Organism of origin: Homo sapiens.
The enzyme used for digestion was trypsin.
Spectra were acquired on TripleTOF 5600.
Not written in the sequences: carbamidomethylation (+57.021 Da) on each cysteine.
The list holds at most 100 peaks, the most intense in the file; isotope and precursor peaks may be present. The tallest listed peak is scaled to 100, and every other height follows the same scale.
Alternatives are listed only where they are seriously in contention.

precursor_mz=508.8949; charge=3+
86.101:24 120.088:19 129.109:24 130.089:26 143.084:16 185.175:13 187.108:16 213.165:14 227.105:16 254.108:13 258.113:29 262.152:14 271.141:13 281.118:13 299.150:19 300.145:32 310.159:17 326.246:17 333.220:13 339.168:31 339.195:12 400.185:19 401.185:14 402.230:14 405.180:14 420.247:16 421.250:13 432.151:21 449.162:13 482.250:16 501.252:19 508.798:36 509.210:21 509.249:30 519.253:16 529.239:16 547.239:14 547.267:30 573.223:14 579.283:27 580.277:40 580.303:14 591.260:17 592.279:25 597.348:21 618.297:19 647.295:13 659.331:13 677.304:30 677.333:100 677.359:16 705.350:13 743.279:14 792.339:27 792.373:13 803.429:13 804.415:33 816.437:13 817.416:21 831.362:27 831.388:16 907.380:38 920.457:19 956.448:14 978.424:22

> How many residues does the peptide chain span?
15 residues in total.

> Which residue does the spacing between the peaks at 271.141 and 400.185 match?
Between the peaks lies a gap of 129.044, matching glutamate (E), for which the residue mass is 129.043.

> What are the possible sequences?
AAAGEFADDPCSSVK, probability 90%

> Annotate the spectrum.
333.220	y3
420.247	y4
580.277	y5
677.333	y6
339.168	y6^2
907.380	y8
978.424	y9
143.084	b2
271.141	b4
400.185	b5
618.297	b7
130.089	y1-NH3
402.230	y4-H2O
659.331	y6-H2O
529.239	b6-H2O
405.180	AGEF internal

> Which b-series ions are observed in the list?
b2, b4, b5 and b7.